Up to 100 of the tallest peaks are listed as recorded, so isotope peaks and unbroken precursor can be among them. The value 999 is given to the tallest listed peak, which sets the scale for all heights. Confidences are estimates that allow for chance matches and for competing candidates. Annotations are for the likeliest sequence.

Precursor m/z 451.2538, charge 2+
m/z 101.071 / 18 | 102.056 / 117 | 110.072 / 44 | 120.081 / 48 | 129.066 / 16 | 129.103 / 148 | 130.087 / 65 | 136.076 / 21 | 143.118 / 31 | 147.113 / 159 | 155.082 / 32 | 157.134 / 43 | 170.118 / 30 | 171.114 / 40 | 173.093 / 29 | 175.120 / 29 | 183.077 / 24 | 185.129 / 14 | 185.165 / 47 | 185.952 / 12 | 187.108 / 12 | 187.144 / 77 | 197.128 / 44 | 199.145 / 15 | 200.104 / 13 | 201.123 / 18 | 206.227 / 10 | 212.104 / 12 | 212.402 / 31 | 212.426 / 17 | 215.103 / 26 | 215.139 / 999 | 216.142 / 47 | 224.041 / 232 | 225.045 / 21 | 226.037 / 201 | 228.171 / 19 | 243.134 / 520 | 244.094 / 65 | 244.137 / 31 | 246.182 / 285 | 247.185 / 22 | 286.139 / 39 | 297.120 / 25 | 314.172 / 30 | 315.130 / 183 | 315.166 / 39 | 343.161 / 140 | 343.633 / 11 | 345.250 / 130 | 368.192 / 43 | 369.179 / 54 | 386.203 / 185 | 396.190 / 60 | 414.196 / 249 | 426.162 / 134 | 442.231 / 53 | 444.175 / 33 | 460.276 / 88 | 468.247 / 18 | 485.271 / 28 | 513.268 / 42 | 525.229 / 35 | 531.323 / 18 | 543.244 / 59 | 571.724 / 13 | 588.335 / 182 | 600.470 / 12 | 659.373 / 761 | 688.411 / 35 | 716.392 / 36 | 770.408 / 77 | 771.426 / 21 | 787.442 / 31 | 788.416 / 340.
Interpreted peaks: y1 +K 147.113 | y2 +V 246.182 | y3 +V 345.250 | y4 +D 460.276 | y6 +GA 588.335 | y7 +A 659.373 | y8 +E 788.416 | b2 +IE 243.134 | b3 +A 314.172 | b5 +GA 442.231 | y1-H2O 129.103 | y1-NH3 130.087 | y2-H2O 228.171 | y8-H2O 770.408 | a2 215.139 | int(AG-CO) 101.071 | int(AG) 129.066 | int(DV-CO) 187.108 | int(VV) 199.145 | int(AGA) 200.104 | int(DV) 215.103 | int(GAD) 244.094 | int(ADV) 286.139 | int(AGAD) 315.130 | int(GADV) 343.161 | E immonium 102.056 | a2 isotope 216.142 | b2 isotope 244.137 | y2 isotope 247.185
ID: IEAGADVVK
Chance of being right: 99%
Modified residues: none
Chemical formula: C39H68N10O14
Precursor mass error: +1.6 ppm
Cleavages seen: 7 of 8
Precursor neutral mass: 900.493 Da
Cleavage: one end was not made by the enzyme

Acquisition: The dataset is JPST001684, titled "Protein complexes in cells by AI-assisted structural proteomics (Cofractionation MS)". Origin (species): Bacillus subtilis subsp. subtilis str. 168. Sample conditions: strain: 168. The protease here was trypsin. The experiment used Q Exactive as its mass spectrometer.